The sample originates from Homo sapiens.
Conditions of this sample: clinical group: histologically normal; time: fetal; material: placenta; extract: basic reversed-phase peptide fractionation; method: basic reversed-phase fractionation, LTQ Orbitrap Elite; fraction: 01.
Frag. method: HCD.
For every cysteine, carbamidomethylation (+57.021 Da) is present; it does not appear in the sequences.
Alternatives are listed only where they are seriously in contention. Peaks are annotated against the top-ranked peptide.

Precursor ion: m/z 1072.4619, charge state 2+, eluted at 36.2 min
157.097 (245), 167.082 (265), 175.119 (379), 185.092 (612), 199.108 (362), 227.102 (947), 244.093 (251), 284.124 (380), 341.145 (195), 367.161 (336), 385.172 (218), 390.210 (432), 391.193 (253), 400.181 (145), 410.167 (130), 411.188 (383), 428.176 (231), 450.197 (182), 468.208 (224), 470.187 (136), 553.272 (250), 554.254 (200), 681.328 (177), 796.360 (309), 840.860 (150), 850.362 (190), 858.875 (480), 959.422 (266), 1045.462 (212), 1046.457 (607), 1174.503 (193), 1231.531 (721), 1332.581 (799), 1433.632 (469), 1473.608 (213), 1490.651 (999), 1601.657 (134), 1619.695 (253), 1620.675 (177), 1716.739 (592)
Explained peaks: y1+ at 175.12, y3+ at 390.21, y4+ at 553.27, y5+ at 681.33, y6+ at 796.36, y7+ at 959.42, y8+ at 1046.46, y9+ at 1174.50, y10+ at 1231.53, y11+ at 1332.58, y12+ at 1433.63, y13+ at 1490.65, y14+ at 1619.70, y15+ at 1716.74, y15++ at 858.88, b3+ at 244.09, b4+ at 341.15, b5+ at 428.18, y15-NH3++ at 850.36, b5-H2O+ at 410.17, a5+ at 400.18, PS-CO internal at 157.10, PS-H2O internal at 167.08, PS internal at 185.09, EP-CO internal at 199.11, EP internal at 227.10, GEP internal at 284.12, PEGT internal at 385.17, EPSP internal at 411.19, PSPEG internal at 468.21
Shortlist:
  GGEPSPEGTTGQSYN[Deamidated]QYSQR | 0.95
Elemental formula: C88H130N26O37; Mass error: +0.1 ppm; Explained intensity: 85%; Cleavages seen: 16 of 19; Protein's organism: Homo sapiens; Neutral mass: 2142.909 Da; Residues whose order the peaks leave open: G1-E3, S18-Q19